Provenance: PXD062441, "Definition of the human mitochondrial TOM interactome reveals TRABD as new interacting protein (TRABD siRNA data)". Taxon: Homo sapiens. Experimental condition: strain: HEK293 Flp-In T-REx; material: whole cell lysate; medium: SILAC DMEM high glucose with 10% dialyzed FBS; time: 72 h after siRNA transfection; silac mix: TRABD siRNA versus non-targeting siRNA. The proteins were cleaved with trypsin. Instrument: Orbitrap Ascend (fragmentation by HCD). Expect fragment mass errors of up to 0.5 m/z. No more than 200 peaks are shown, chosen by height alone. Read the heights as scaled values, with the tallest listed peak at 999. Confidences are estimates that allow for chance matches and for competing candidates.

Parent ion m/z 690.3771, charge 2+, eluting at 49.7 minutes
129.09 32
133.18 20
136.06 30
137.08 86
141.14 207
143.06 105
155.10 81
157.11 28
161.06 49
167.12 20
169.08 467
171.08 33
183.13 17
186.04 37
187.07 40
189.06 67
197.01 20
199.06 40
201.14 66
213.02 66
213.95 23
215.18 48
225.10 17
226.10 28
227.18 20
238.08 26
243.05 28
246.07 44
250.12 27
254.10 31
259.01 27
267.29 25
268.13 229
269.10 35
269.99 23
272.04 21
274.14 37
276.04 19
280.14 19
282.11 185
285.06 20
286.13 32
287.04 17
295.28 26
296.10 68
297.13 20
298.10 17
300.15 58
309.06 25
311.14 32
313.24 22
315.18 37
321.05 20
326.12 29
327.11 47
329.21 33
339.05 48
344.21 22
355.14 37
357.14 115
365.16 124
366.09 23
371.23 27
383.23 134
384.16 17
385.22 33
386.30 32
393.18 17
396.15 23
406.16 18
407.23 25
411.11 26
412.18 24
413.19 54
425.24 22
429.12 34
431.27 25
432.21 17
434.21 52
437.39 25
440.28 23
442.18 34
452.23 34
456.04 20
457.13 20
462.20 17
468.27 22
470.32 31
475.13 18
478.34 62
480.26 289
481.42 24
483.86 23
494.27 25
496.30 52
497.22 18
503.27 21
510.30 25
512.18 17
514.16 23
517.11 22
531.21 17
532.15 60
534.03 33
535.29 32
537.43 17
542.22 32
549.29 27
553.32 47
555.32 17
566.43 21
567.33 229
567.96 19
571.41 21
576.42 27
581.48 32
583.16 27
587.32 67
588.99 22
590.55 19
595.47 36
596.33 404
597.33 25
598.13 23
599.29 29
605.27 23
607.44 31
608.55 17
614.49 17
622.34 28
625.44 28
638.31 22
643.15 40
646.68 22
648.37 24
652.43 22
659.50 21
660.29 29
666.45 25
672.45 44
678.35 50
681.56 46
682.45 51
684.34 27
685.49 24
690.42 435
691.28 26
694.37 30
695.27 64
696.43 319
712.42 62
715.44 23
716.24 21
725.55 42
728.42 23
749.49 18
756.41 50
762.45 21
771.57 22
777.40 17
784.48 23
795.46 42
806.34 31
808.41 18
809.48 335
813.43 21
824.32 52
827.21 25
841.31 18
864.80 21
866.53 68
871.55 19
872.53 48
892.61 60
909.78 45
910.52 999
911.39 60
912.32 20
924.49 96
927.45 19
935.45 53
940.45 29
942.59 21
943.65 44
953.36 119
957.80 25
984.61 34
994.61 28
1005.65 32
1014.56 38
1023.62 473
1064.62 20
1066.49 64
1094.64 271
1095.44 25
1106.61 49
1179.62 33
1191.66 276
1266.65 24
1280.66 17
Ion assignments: 155.10 y1, 383.23 y3, 480.26 y4, 567.33 y5, 696.43 y6, 809.48 y7, 910.52 y8, 1023.62 y9, 1094.64 y10, 1191.66 y11, 596.33 y11 2+, 189.06 b2, 286.13 b3, 357.14 b4, 470.32 b5, 571.41 b6, 684.34 b7, 813.43 b8, 137.08 y1-H2O, 365.16 y3-H2O, 549.29 y5-H2O, 678.35 y6-H2O, 171.08 b2-H2O, 452.23 b5-H2O, 553.32 b6-H2O, 795.46 b8-H2O, 161.06 a2, 329.21 a4, 268.13 b3-H2O or y2, 366.09 y3-H2O isotope, 384.16 y3 isotope, 481.42 y4 isotope, 911.39 y8 isotope
Proposed sequence: STPAITLESPDIK(+8.01)
Match confidence: 99%
Modified residues: a heavy SILAC label on K13
Theoretical neutral mass: 1378.7435 Da
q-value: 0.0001
Source protein: NADH-cytochrome b5 reductase 3 (CYB5R3, P00387)
Protein's organism: Homo sapiens
Precursor neutral mass: 1378.740 Da
Stretches of unproven order: S1-T2, D11-I12